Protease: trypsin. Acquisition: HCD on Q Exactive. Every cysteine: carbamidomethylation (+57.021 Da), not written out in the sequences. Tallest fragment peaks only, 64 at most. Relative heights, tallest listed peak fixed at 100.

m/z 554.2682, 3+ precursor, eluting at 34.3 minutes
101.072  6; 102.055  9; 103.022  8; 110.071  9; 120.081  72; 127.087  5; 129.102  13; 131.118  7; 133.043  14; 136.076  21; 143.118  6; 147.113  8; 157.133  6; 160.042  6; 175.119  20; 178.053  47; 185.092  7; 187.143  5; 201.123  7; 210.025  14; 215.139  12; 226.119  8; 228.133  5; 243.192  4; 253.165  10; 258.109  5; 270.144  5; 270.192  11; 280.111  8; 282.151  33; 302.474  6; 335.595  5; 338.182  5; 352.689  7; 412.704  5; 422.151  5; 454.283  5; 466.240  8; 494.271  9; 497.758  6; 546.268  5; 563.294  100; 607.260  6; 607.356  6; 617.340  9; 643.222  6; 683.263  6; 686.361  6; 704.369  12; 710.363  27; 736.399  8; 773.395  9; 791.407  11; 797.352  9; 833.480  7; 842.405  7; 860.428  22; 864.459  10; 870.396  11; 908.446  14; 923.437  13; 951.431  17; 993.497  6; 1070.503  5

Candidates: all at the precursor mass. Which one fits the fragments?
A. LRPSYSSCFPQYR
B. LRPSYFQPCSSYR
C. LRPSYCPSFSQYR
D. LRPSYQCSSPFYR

The answer is A.

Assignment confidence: very high
Assigned peaks:
* 175.119 = y_1
* 338.182 = y_2
* 466.240 = y_3
* 563.294 = y_4
* 282.151 = y_4(2+)
* 710.363 = y_5
* 870.396 = y_6
* 270.192 = b_2
* 454.283 = b_4
* 617.340 = b_5
* 704.369 = b_6
* 352.689 = b_6(2+)
* 791.407 = b_7
* 951.431 = b_8
* 546.268 = y_4-NH3
* 253.165 = b_2-NH3
* 127.087 = b_2-NH3(2+)
* 686.361 = b_6-H2O
* 773.395 = b_7-H2O
* 923.437 = a_8
* 185.092 = int PS
* 226.119 = int PQ
* 101.072 = immonium Q
* 120.081 = immonium F
* 133.043 = immonium C(cam)
* 136.076 = immonium Y